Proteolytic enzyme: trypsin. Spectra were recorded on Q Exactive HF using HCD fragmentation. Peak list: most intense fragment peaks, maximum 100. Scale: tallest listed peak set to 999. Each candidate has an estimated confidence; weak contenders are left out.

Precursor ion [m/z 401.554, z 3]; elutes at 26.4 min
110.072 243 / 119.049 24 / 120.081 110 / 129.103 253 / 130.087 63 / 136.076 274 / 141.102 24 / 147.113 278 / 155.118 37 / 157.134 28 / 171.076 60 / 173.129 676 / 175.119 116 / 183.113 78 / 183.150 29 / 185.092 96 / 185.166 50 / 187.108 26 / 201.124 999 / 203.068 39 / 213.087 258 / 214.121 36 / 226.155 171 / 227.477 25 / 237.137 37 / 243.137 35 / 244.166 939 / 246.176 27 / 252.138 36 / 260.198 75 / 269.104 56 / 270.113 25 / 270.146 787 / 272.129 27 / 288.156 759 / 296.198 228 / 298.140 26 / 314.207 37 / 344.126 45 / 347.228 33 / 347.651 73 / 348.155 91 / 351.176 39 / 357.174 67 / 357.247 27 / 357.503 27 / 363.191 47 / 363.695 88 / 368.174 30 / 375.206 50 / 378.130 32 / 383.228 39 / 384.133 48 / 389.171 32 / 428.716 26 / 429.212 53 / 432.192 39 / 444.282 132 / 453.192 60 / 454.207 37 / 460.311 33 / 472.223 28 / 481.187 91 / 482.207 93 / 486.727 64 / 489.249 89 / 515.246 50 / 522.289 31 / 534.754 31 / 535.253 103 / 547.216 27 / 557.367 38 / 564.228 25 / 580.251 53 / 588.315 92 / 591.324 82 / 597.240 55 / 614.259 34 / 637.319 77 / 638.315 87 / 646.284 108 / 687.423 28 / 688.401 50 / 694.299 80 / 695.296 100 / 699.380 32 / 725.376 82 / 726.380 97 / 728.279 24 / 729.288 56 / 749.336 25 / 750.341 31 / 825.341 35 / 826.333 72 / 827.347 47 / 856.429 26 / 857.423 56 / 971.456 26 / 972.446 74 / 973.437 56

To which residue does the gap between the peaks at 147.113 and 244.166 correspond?
The gap amounts to 97.053; the matching residue is proline (P) at residue mass 97.053.

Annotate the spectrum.
147.113 [y1], 244.166 [y2], 357.247 [y3], 444.282 [y4], 557.367 [y5], 432.192 [b4], 646.284 [b6], 129.103 [y1-H2O], 130.087 [y1-NH3], 226.155 [y2-H2O]

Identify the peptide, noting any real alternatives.
MKGDVDISLPK (99%)
Likely co-fragmented peptide: MPDMHVNMPK (3+, m/z 400.52): 344.126 [b3], 375.206 [y3], 489.249 [y4], 588.315 [y5], 725.376 [y6], 825.341 [b7]